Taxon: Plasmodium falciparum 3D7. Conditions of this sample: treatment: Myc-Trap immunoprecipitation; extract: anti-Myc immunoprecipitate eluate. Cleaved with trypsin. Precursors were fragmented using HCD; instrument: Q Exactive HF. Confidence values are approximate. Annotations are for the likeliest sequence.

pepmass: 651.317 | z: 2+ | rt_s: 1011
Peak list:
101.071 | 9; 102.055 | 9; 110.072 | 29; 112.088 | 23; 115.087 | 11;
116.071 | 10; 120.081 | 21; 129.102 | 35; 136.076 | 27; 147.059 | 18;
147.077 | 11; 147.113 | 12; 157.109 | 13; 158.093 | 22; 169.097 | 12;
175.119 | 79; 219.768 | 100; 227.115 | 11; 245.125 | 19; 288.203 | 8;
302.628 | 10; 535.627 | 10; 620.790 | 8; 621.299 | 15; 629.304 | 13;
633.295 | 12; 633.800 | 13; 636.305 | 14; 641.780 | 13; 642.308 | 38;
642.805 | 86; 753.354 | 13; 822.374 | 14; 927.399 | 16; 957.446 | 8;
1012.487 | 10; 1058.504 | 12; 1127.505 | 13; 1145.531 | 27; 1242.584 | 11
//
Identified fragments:
175.119 y1 +R
636.305 y5
957.446 y8 +SSF
1058.504 y9 +T
1145.531 y10 +S
753.354 b7
927.399 b8 +C[Propionamide]
1127.505 b10 +LS
157.109 y1-H2O
158.093 y1-NH3
245.125 y2-NH3
227.115 b2-NH3
642.308 p-H2O^2+
642.805 p-NH3^2+
112.088 imm. R-NH3
120.081 imm. F
Assignment: RSTSSFSC[Propionamide]LSR
P(correct): 90%
Elemental formula: C52H88N18O19S; Theoretical neutral mass: 1300.6194 Da; Matched intensity: 50%; Bond coverage: 7 of 10; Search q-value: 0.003; Protein's organism: Homo sapiens; Observed mass: 1300.619 Da